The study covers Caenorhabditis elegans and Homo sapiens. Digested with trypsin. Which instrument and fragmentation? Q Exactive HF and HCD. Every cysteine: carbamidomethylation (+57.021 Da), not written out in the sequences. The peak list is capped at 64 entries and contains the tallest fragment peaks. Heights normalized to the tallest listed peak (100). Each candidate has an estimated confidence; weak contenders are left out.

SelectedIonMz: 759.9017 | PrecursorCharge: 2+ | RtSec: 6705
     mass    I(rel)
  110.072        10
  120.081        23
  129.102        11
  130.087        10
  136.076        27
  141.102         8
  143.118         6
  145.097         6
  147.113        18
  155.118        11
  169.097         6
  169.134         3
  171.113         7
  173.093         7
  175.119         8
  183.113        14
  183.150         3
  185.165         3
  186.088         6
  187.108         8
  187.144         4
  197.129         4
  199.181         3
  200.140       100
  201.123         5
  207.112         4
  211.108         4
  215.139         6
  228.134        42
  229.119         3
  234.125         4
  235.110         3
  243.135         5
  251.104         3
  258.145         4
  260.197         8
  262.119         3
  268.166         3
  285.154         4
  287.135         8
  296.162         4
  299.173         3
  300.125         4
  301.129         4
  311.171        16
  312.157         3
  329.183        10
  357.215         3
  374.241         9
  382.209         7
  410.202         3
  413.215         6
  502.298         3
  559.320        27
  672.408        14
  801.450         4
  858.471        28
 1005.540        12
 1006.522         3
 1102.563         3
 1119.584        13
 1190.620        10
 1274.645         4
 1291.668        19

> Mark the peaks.
147.113 -> y1+; 260.197 -> y2+; 374.241 -> y3+; 502.298 -> y4+; 559.320 -> y5+; 672.408 -> y6+; 801.450 -> y7+; 858.471 -> y8+; 1005.540 -> y9+; 1119.584 -> y10+; 1190.620 -> y11+; 1291.668 -> y12+; 228.134 -> b2+; 329.183 -> b3+; 129.102 -> y1-H2O+; 130.087 -> y1-NH3+; 357.215 -> y3-NH3+; 1102.563 -> y10-NH3+; 1274.645 -> y12-NH3+; 211.108 -> b2-NH3+; 311.171 -> b3-H2O+; 312.157 -> b3-NH3+; 382.209 -> b4-H2O+; 200.140 -> a2+; 143.118 -> internal IG-CO; 145.097 -> internal TA-CO; 171.113 -> internal IG; 173.093 -> internal TA; 186.088 -> internal AN; 187.144 -> internal IT-CO; 197.129 -> internal IT-H2O; 215.139 -> internal IT; 234.125 -> internal NF-CO; 243.135 -> internal EI; 262.119 -> internal NF; 287.135 -> internal TAN; 299.173 -> internal IGQ; 413.215 -> internal IGQN; 120.081 -> immonium F

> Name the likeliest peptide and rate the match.
NITANFGEIGQNIK, 99%

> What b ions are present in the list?
b2 and b3.

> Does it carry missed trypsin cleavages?
None were missed.

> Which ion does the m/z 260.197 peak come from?
At m/z 260.197: y2+, corresponding to the last 2 residues (IK), charge 1+.

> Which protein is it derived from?
Vacuolar protein sorting-associated protein 45 (vps-45, H2KYN0, Caenorhabditis elegans), residues 267 to 280.